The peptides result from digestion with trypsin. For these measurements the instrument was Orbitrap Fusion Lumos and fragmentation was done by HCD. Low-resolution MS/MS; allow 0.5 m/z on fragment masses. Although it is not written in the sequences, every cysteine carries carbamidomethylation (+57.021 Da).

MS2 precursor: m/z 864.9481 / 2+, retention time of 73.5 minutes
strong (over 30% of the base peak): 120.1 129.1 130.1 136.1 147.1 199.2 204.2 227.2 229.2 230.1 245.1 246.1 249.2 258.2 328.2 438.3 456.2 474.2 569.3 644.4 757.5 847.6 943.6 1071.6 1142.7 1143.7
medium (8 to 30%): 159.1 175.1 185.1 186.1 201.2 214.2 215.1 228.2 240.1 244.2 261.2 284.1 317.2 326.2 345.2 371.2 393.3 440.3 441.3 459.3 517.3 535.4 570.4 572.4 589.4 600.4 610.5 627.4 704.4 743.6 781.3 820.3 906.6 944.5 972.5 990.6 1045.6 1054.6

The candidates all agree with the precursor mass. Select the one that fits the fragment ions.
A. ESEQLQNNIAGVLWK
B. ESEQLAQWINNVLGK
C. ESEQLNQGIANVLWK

ESEQLAQWINNVLGK, option B.

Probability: 0.99
Assignments:
| m/z | ion |
|---|---|
| 129.1 | y1-H2O |
| 147.1 | y1 |
| 159.1 | immonium W |
| 199.2 | b2-H2O |
| 204.2 | y2 |
| 317.2 | y3 |
| 328.2 | b3-H2O |
| 456.2 | b4-H2O |
| 474.2 | b4 |
| 569.3 | b5-H2O |
| 627.4 | y6-NH3 |
| 644.4 | y6 |
| 757.5 | y7 |
| 943.6 | y8 |
| 944.5 | y8 iso1 |
| 972.5 | b8 |
| 1054.6 | y9-NH3 |
| 1071.6 | y9 |
| 1142.7 | y10 |
| 1143.7 | y10 iso1 |